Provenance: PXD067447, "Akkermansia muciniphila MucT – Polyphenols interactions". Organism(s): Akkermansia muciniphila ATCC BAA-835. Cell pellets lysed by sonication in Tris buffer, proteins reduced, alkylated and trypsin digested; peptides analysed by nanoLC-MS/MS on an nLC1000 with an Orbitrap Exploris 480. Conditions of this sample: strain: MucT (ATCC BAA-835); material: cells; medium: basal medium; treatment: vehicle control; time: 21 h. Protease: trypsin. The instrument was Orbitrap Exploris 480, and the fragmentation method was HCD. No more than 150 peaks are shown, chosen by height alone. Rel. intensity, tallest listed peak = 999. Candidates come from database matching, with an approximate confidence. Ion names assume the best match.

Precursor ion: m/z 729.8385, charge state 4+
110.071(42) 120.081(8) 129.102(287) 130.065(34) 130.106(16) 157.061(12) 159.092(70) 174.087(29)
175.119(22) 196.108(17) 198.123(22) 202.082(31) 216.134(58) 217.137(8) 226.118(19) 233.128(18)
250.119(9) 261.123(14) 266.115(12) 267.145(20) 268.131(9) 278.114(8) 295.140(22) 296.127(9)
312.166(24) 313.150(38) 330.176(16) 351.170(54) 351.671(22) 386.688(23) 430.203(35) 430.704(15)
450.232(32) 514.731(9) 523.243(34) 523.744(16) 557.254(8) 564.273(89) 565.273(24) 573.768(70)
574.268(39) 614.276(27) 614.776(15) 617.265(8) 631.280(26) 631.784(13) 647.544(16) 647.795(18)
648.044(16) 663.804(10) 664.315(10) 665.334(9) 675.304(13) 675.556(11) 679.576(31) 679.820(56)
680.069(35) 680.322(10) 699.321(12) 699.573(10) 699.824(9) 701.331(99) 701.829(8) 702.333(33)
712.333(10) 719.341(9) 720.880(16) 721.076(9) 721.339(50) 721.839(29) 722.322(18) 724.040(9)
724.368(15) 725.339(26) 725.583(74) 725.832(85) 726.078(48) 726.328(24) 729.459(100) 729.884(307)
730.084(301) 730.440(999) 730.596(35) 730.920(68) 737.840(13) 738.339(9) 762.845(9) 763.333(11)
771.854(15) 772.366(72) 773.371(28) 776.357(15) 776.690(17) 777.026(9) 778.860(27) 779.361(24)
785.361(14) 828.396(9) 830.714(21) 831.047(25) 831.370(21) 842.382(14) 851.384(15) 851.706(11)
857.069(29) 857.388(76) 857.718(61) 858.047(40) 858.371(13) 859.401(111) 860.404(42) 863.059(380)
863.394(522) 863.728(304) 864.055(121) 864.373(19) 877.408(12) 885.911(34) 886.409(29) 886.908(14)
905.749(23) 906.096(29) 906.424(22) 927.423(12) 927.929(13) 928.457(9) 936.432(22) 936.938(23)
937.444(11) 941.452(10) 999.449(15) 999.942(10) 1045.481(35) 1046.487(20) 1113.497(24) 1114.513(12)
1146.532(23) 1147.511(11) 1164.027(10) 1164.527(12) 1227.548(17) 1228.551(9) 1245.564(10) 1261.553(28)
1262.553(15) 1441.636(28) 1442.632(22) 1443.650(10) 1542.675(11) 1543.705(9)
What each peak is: 175.12 = y1 +R, 450.23 = y4 +STS, 564.27 = y5 +N, 701.33 = y6 +H, 351.17 = y6(2+), 772.37 = y7 +A, 386.69 = y7(2+), 859.40 = y8 +S, 430.20 = y8(2+), 1045.48 = y9 +W, 523.24 = y9(2+), 1146.53 = y10 +T, 573.77 = y10(2+), 1261.55 = y11 +D, 631.28 = y11(2+), 737.84 = y13(2+) +NV, 1164.03 = y20(2+), 776.36 = y20(3+), 1245.56 = y21(2+) +Y, 830.71 = y21(3+), 863.06 = y22(3+) +P, 647.54 = y22(4+), 905.75 = y23(3+) +K, 202.08 = b2 +NS, 330.18 = b3 +K, 778.86 = b13(2+), 828.40 = b14(2+) +V, 885.91 = b15(2+) +D, 936.43 = b16(2+) +T, 842.38 = y8-NH3, 514.73 = y9-NH3(2+), 312.17 = b3-H2O, 313.15 = b3-NH3, 927.42 = b16-H2O(2+), 174.09 = a2, 725.34 = parent-H2O(4+), 725.58 = parent-NH3(4+), 198.12 = int SK-H2O, 216.13 = int SK, 233.13 = int PY-CO, 261.12 = int PY, 110.07 = immonium H, 120.08 = immonium F, 159.09 = immonium W, 217.14 = int SK isotope, 351.67 = y6(2+) isotope, 430.70 = y8(2+) isotope, 523.74 = y9(2+) isotope, 565.27 = y5 isotope, 574.27 = y10(2+) isotope, 631.78 = y11(2+) isotope, 647.80 = y22(4+) isotope, 648.04 = y22(4+) 2nd isotope, 702.33 = y6 isotope, 725.83 = parent-NH3(4+) isotope, 726.08 = parent-NH3(4+) 2nd isotope, 726.33 = parent-NH3(4+) 3rd isotope, 738.34 = y13(2+) isotope, 773.37 = y7 isotope, 776.69 = y20(3+) isotope, 777.03 = y20(3+) 2nd isotope, 779.36 = b13(2+) isotope, 831.05 = y21(3+) isotope, 860.40 = y8 isotope, 863.39 = y22(3+) isotope, 863.73 = y22(3+) 2nd isotope, 886.41 = b15(2+) isotope, 886.91 = b15(2+) 2nd isotope, 927.93 = b16-H2O(2+) isotope, 936.94 = b16(2+) isotope, 937.44 = b16(2+) 2nd isotope, 1046.49 = y9 isotope, 1164.53 = y20(2+) isotope, 1262.55 = y11 isotope
First choice: NSKPYFTREFGDNVDTWSAHNSTSR (0.99)
Elemental formula: C126H182N38O43
Monoisotopic mass: 2915.3223 Da
Intensity explained: 49%
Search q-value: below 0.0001
Source protein: Glycoside hydrolase family 2 sugar binding (Amuc_0539, B2UP07)
Protein's organism: Akkermansia muciniphila
Measured neutral mass: 2915.325 Da